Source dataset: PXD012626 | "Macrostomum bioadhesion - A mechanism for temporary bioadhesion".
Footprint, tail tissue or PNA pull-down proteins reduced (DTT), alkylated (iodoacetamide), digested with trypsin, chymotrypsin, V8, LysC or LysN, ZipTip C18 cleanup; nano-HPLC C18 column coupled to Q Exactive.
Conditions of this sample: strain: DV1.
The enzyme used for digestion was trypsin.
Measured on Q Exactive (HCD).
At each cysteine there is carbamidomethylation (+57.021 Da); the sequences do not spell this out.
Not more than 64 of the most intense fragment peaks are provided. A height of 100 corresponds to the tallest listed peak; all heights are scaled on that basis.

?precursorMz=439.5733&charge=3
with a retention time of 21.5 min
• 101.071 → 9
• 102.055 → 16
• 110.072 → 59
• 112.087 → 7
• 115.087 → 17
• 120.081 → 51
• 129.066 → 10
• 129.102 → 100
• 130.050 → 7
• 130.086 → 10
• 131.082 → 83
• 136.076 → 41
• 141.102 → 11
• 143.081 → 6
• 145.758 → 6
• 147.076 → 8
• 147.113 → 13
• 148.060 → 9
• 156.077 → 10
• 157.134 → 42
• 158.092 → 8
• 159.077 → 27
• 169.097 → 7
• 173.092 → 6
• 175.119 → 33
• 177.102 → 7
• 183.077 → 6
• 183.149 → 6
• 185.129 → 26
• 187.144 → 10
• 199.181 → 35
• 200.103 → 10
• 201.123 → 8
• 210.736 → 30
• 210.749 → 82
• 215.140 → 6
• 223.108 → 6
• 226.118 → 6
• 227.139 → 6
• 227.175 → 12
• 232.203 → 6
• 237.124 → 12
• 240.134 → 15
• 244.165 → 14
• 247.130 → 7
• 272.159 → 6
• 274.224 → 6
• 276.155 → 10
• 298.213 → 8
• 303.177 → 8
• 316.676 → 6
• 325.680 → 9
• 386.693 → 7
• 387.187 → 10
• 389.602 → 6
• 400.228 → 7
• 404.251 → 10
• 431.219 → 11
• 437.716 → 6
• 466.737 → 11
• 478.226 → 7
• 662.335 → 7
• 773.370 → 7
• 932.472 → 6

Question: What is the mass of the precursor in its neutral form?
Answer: First m/z − 1.00728, then × 3: 1315.698 Da.

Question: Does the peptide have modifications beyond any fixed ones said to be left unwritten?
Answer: No modification to report.

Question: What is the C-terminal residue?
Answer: Glutamate [E].

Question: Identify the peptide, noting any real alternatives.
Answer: SALLAAQEEKKE
ID confidence: high, 99%

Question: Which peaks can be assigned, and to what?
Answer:
m/z 131.082: a2
m/z 159.077: b2
m/z 102.055: immonium E
m/z 244.165: a3
m/z 431.219: y7^2
m/z 466.737: y8^2
m/z 404.251: y3
m/z 276.155: y2
m/z 387.187: y6-NH3^2
m/z 148.060: y1
m/z 101.071: immonium Q
m/z 298.213: internal ALL
m/z 130.050: y1-H2O
m/z 386.693: y6-H2O^2
m/z 662.335: y5
m/z 773.370: y6-NH3
m/z 932.472: y8
m/z 272.159: b3

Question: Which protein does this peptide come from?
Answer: Glutaredoxin-related protein 5, mitochondrial (BOX15_Mlig012208g2, A0A267FPQ9), residues 151 to 162; the same sequence is also encoded elsewhere (other genes: 3).

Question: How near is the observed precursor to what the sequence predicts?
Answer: Computed m/z 439.5734, giving -0.2 ppm error.

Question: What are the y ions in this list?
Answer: y1, y2, y3, y5, y7 and y8.